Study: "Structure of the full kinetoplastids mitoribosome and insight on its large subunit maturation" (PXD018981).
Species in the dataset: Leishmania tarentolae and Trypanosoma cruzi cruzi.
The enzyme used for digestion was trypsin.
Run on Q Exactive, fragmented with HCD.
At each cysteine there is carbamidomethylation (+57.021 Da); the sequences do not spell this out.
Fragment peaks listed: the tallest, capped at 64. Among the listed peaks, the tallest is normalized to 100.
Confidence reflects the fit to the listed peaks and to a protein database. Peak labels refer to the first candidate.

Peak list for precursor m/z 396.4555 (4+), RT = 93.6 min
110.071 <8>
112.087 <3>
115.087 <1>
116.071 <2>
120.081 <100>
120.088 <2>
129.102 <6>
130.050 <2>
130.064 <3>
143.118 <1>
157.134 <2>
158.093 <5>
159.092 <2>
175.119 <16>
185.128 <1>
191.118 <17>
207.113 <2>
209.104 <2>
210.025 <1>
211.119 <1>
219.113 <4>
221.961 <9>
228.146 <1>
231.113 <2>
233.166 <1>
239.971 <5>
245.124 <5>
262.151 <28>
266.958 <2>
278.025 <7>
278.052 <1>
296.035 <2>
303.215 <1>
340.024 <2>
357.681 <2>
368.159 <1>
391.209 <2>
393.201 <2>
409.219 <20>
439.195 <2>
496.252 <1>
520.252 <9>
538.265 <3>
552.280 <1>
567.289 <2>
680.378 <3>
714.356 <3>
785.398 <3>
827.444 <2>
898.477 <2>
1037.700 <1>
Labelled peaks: y1 +R 175.119 | y2 +S 262.151 | y3 +F 409.219 | y4 +E 538.265 | b2 +AF 219.113 | b6 714.356 | b6++ 357.681 | b7 +A 785.398 | b7++ 393.201 | b8 +L 898.477 | y1-NH3 158.093 | y2-NH3 245.124 | y3-H2O 391.209 | y4-H2O 520.252 | a2 191.118 | int AL-CO 157.134 | int AL 185.128 | int HA 209.104 | int TEH 368.159 | int TEHA 439.195 | int KTEH 496.252 | H immonium 110.071 | R-NH3 immonium 112.087 | F immonium 120.081
First choice: AFKTEHALFEFSR [secure]
Formula: C74H107N19O20; Calculated monoisotopic mass: 1581.7940 Da; Precursor error: -0.7 ppm; Explained intensity: 78%; Backbone bonds with an ion: 8 of 12; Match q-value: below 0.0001; Protein match: Ribosomal protein S9 (LtaPh_2314400, A0A640KID9); Protein positions: 222-234; Taxon: Leishmania tarentolae; Neutral mass: 1581.793 Da; Order taken from the database: A1-F2, K3-H6